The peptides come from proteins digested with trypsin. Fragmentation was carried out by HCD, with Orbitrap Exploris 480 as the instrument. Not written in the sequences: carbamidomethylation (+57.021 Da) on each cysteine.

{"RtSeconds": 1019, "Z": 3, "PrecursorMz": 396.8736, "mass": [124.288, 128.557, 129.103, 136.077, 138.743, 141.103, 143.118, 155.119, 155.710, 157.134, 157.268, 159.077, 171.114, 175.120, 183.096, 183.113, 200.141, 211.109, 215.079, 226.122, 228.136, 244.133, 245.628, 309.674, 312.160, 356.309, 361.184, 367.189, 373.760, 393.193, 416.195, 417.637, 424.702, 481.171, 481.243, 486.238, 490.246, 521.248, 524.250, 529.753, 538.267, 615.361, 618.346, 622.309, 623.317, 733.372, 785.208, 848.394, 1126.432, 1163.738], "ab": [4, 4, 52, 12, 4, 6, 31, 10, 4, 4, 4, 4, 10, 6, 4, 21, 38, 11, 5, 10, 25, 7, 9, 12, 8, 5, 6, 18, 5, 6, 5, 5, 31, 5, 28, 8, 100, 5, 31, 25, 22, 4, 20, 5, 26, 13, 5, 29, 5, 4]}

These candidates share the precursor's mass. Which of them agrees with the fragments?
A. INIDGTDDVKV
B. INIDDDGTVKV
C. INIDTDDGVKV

B, namely INIDDDGTVKV.

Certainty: 0.90
Ions assigned: 200.141 [a2] | 211.109 [b2-NH3] | 228.136 [b2] | 309.674 [y6 2+] | 367.189 [y7 2+] | 416.195 [y8-NH3 2+] | 424.702 [y8 2+] | 481.243 [y9 2+] | 529.753 [y10-NH3 2+] | 538.267 [y10 2+] | 618.346 [y6] | 733.372 [y7] | 848.394 [y8]